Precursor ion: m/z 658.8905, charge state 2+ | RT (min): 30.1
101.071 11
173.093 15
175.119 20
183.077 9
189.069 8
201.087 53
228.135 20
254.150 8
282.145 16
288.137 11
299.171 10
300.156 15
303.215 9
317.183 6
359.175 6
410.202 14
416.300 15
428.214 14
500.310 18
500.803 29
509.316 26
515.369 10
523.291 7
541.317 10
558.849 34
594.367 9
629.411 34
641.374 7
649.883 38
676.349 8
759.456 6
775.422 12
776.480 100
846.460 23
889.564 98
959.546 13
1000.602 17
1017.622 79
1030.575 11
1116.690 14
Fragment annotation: 175.119 is y1 +R; 303.215 is y2 +K; 416.300 is y3 +L; 515.369 is y4 +V; 629.411 is y5 +N; 776.480 is y6 +F; 889.564 is y7 +L; 1017.622 is y8 +Q; 509.316 is y8^2; 1116.690 is y9 +V; 558.849 is y9^2; 594.367 is y10^2 +A; 201.087 is b2 +EA; 300.156 is b3 +V; 428.214 is b4 +Q; 759.456 is y6-NH3; 1000.602 is y8-NH3; 500.803 is y8-NH3^2; 183.077 is b2-H2O; 282.145 is b3-H2O; 410.202 is b4-H2O; 523.291 is b5-H2O; 173.093 is a2; 649.883 is prec-H2O^2; 228.135 is int(VQ); 299.171 is int(AVQ); 101.071 is imm(Q)
Top candidate: EAVQLFNVLKR [high, 99%]
Modifications: none; Chemical formula: C60H101N17O16; Monoisotopic mass: 1315.7612 Da; Bond coverage: 10 of 10; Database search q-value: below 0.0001; Protein: Small ribosomal subunit protein uS4 (rps4, Q6LXN0); Residues: 69-79; Residues whose order the peaks leave open: none

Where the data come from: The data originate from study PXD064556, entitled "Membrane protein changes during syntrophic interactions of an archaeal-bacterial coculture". The study covers Nitratidesulfovibrio vulgaris str. Hildenborough and Methanococcus maripaludis S2. Sample conditions: treatment: monoculture; material: whole cells; medium: CCMA medium, anaerobic, 37 °C; time: stationary phase. Peptides were generated by digestion with trypsin. The spectra come from Orbitrap Exploris 480, and fragmentation was by HCD.